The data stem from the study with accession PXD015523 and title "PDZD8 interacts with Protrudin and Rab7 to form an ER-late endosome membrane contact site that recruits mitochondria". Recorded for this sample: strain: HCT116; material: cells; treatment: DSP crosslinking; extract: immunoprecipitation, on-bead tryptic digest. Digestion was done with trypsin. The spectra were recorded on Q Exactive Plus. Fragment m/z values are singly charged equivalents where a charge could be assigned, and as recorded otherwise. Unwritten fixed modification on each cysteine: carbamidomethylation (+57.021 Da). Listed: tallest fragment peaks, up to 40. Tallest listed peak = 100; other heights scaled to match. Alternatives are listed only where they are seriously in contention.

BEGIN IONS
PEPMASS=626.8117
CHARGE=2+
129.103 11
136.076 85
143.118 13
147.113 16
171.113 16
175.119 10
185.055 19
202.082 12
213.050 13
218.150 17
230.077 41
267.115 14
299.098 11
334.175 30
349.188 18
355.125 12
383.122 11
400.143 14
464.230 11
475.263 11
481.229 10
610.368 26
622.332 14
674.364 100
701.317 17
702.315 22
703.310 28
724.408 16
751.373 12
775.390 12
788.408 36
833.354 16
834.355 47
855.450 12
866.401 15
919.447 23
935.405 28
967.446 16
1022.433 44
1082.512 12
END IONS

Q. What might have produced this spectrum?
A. VAYMNPIAM(ox)AR, secure, 99%

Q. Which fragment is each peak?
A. y(6) = 674.364; imm. Y = 136.076; y(7) = 788.408; b(3) = 334.175; y(6)-CH4SO = 610.368; y(8) = 919.447; b(2) = 171.113; y(7)-CH4SO = 724.408; a(2) = 143.118; y(8)-CH4SO = 855.450; y(9) = 1082.512; y(4) = 464.230; y(1) = 175.119